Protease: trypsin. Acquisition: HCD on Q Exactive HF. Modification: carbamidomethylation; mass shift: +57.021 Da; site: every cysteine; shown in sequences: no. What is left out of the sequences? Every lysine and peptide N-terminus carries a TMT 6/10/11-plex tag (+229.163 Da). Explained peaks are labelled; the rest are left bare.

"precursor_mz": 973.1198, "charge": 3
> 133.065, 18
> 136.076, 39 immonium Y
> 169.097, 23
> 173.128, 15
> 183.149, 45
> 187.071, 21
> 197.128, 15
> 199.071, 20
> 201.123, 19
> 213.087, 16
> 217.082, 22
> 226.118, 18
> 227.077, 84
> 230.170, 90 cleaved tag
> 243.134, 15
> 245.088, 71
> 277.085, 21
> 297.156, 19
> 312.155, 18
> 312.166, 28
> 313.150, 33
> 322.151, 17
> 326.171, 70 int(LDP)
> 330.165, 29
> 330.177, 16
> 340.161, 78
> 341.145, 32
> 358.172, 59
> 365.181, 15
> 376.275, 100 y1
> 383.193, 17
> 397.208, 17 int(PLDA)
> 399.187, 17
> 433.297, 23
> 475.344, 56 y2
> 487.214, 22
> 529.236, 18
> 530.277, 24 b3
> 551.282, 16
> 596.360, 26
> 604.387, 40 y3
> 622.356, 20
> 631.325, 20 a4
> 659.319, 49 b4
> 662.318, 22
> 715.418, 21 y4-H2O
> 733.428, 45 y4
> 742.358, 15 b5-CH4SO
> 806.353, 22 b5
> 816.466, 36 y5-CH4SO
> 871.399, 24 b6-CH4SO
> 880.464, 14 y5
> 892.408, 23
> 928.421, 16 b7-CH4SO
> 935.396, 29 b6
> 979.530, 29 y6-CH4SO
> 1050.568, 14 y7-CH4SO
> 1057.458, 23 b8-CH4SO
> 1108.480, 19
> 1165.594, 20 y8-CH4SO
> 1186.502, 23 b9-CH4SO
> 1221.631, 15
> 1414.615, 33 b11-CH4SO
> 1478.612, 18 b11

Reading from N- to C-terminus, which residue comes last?
The residue is lysine (K).

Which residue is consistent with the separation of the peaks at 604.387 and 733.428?
A gap of 129.041 fits glutamate (E), residue mass 129.043.

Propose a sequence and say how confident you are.
EGNEM[Oxidation]EGEELDPLDAYM[Oxidation]EEVK, probability 99%

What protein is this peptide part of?
Probable ATP-dependent RNA helicase DDX46 (DDX46, Q7L014), residues 216 to 236.

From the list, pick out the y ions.
y1, y2, y3, y4 and y5.